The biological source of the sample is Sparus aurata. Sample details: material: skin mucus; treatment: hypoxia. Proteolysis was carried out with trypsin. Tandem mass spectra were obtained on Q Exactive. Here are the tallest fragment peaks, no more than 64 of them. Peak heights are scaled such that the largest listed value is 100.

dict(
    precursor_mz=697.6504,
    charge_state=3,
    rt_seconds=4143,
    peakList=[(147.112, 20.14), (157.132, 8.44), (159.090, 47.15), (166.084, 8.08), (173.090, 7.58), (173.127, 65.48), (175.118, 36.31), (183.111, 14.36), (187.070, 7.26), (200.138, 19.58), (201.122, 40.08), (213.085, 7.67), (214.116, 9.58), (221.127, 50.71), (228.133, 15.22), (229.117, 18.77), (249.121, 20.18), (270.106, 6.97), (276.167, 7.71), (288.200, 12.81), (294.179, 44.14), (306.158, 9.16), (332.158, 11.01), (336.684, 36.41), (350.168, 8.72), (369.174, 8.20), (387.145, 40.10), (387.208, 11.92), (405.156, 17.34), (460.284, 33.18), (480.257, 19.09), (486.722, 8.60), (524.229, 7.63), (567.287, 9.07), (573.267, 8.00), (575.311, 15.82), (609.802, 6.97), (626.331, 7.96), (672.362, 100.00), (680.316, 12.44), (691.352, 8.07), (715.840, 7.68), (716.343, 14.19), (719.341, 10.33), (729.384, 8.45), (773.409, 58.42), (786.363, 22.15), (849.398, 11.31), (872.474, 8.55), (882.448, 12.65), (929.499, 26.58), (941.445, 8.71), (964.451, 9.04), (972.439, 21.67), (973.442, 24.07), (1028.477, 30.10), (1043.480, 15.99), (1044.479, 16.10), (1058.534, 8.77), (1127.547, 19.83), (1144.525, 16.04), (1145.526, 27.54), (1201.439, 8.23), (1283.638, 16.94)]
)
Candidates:
  SIEGTADDDEEGVTPDTAIR (high)
Theoretical neutral mass: 2089.9288 Da
Bond coverage: 10 of 19
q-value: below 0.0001
Stretches of unproven order: S1-I2, E3-E10, T17-A18
Assigned peaks: 173.127 -> a2, 175.118 -> y1, 183.111 -> b2-H2O, 201.122 -> b2, 288.200 -> y2, 336.684 -> y6++, 369.174 -> b4-H2O, 387.208 -> y7++, 460.284 -> y4, 575.311 -> y5, 672.362 -> y6, 773.409 -> y7, 872.474 -> y8, 929.499 -> y9, 1058.534 -> y10, 1201.439 -> b12-H2O
Likely co-fragmented peptide: TFTAWC[+57.0215]NSHLR/2 at m/z 696.83, with 249.121 -> b2, 350.168 -> b3, 626.331 -> y5, 786.363 -> y6, 972.439 -> y7, 1043.480 -> y8, 1144.525 -> y9